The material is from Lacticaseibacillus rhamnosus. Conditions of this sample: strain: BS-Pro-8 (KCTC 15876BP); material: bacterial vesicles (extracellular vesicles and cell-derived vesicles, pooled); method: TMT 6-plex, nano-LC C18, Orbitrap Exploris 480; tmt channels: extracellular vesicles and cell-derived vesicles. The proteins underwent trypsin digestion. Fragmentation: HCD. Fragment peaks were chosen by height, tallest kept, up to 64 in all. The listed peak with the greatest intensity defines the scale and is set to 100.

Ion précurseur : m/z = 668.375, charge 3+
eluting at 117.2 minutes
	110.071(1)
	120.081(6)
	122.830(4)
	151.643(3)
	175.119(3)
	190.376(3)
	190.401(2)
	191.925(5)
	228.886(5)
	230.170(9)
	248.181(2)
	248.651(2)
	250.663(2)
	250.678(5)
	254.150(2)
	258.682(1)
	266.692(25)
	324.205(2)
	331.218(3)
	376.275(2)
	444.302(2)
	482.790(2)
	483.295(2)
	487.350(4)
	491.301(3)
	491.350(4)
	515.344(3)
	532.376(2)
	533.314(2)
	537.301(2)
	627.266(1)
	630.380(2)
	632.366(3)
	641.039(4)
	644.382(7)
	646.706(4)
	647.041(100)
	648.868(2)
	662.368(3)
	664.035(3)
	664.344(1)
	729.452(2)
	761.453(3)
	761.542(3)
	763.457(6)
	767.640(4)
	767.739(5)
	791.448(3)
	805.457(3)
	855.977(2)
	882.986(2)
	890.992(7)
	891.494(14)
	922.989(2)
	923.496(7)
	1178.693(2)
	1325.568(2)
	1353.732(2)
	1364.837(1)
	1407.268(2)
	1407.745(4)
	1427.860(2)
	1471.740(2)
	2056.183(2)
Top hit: [TMT6plex]-TLAEFM[Oxidation]TFAVDK[TMT6plex]R
Match probability: 99%
Next best: none found
Modifications: a TMT 6/10/11-plex tag on the N-terminus, oxidation on M6 and a TMT 6/10/11-plex tag on K12
Chemical formula: C85[13C]8H149N19[15N]2O25S
Monoisotopic mass: 2002.0963 Da
Protein: dTDP-4-dehydrorhamnose reductase (rmlD, Q58Z15)
Protein positions: 189-201
Measured neutral mass: 2002.103 Da
Annotated peaks:
	110.071(1) none
	120.081(6) imm. F
	122.830(4) none
	151.643(3) none
	175.119(3) y1+
	190.376(3) none
	190.401(2) none
	191.925(5) none
	228.886(5) none
	230.170(9) intact tag
	248.181(2) none
	248.651(2) none
	250.663(2) none
	250.678(5) none
	254.150(2) none
	258.682(1) none
	266.692(25) y2++
	324.205(2) y3++
	331.218(3) b1+
	376.275(2) none
	444.302(2) b2+
	482.790(2) y6++
	483.295(2) y6++ isotope
	487.350(4) a3+
	491.301(3) none
	491.350(4) none
	515.344(3) b3+
	532.376(2) y2+
	533.314(2) y7++
	537.301(2) none
	627.266(1) none
	630.380(2) y3-NH3+
	632.366(3) none
	641.039(4) none
	644.382(7) b4+
	646.706(4) none
	647.041(100) parent-CH4SO+++
	648.868(2) none
	662.368(3) parent-H2O+++
	664.035(3) none
	664.344(1) none
	729.452(2) y4-NH3+
	761.453(3) none
	761.542(3) none
	763.457(6) a5+
	767.640(4) none
	767.739(5) none
	791.448(3) b5+
	805.457(3) none
	855.977(2) none
	882.986(2) none
	890.992(7) none
	891.494(14) none
	922.989(2) none
	923.496(7) none
	1178.693(2) none
	1325.568(2) none
	1353.732(2) none
	1364.837(1) none
	1407.268(2) none
	1407.745(4) b11-CH4SO+
	1427.860(2) none
	1471.740(2) b11+
	2056.183(2) none